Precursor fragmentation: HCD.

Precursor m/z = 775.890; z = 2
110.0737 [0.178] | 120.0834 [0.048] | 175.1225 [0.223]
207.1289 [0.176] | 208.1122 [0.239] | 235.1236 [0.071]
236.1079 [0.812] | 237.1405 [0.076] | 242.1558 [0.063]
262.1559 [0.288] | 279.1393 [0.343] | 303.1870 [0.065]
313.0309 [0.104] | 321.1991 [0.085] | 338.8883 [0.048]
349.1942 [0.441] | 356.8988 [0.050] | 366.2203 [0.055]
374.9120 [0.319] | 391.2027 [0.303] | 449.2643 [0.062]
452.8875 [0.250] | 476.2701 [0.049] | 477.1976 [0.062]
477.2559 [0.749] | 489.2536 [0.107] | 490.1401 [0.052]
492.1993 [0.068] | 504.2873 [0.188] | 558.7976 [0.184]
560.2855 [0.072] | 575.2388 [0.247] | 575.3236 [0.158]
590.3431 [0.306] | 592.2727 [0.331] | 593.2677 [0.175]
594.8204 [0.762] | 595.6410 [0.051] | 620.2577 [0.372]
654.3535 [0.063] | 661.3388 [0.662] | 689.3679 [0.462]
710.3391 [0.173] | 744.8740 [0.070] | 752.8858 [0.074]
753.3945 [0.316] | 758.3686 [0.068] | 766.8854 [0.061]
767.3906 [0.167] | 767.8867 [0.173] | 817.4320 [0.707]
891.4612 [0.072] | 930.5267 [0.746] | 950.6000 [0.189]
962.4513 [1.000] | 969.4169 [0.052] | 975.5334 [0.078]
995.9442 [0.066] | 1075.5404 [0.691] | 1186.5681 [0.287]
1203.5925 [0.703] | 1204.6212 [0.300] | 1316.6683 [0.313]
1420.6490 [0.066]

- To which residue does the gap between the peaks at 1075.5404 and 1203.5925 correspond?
  A residue mass of 128.0586, that of glutamine (Q), matches the observed gap of 128.0521.

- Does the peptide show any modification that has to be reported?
  None to report.

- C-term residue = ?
  Arginine, R.

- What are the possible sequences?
  FSLQLWDTAGQER
Certainty: firm
Other candidates: none

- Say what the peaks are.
  * 120.0834 = Imm-F
* 175.1225 = y1
* 489.2536 = y4
* 560.2855 = y5
* 661.3388 = y6
* 758.3686 = y7-H2O
* 766.8854 = precursor-H2O++
* 767.3906 = precursor-NH3++
* 767.8867 = precursor-NH3++ 13C
* 962.4513 = y8
* 1075.5404 = y9
* 1186.5681 = y10-NH3
* 1203.5925 = y10
* 1316.6683 = y11